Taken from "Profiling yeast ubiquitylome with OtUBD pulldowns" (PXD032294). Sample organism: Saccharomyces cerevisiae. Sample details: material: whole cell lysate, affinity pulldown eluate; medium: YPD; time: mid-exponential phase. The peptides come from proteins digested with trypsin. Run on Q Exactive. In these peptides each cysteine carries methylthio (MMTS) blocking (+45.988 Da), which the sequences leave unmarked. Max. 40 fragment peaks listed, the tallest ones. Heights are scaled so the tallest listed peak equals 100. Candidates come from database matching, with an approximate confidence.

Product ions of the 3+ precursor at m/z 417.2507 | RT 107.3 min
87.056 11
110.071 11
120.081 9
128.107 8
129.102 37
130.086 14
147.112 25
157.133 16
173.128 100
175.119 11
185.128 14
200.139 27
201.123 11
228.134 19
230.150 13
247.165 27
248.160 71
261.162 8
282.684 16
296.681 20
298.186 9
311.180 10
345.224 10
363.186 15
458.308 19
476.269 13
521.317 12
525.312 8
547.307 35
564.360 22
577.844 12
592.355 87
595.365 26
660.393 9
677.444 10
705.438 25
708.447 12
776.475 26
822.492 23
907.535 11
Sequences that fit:
1. SINLNLHLVAR	very high, 99%
Modifications: none; Elemental formula: C55H96N18O15; Intensity explained: 29%; Bonds covered: 7 of 10; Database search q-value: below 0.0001; Protein match: UPF0674 endoplasmic reticulum membrane protein YNR021W (YNR021W, P53723); Residues: 124-134; Species: Saccharomyces cerevisiae; Order not shown by the fragments: S1-I2, N3-L4, V9-A10
Fragment ions: 87.056 -> N immonium | 110.071 -> H immonium | 173.128 -> a2 | 175.119 -> y1 | 201.123 -> b2 | 298.186 -> y5²⁺ | 345.224 -> y3 | 458.308 -> y4 | 525.312 -> y9²⁺ | 595.365 -> y5 | 708.447 -> y6 | 822.492 -> y7